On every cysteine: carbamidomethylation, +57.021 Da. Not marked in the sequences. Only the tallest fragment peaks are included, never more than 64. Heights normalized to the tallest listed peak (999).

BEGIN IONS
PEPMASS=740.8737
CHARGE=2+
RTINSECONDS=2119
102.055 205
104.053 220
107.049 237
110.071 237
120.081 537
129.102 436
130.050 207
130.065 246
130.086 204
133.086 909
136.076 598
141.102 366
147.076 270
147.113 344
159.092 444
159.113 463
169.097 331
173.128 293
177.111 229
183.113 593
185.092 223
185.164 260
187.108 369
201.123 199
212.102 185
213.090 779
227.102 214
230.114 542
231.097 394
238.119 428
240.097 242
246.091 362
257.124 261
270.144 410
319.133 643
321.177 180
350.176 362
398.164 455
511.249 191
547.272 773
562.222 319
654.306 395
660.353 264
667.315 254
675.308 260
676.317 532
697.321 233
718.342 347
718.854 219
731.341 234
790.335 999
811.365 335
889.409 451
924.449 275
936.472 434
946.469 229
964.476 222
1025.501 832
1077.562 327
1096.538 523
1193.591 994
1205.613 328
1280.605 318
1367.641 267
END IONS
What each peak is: 147.113 -> y1; 321.177 -> y3; 547.272 -> y5; 660.353 -> y6; 936.472 -> y8; 187.108 -> b2; 129.102 -> y1-H2O; 130.086 -> y1-NH3; 169.097 -> b2-H2O; 159.113 -> a2; 102.055 -> immonium E; 104.053 -> immonium M; 120.081 -> immonium F
Putative peptide: SVMNIFELPESSK
Confidence in the match: 99%
Chemical formula: C65H105N15O22S | Calculated monoisotopic mass: 1479.7279 Da | Precursor error: +3.3 ppm | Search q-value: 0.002 | Organism: Plasmodium falciparum | Neutral mass: 1479.733 Da | Stretches of unproven order: S1-V2, M3-I5, F6-E7, P9-E10

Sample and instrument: In terms of species, the sample is from Plasmodium falciparum 3D7. Recorded for this sample: genotype: episomal PfRbx1-myc expression; treatment: Myc-Trap immunoprecipitation; extract: anti-Myc immunoprecipitate eluate. Proteins were digested with trypsin. These are HCD spectra acquired on Q Exactive HF.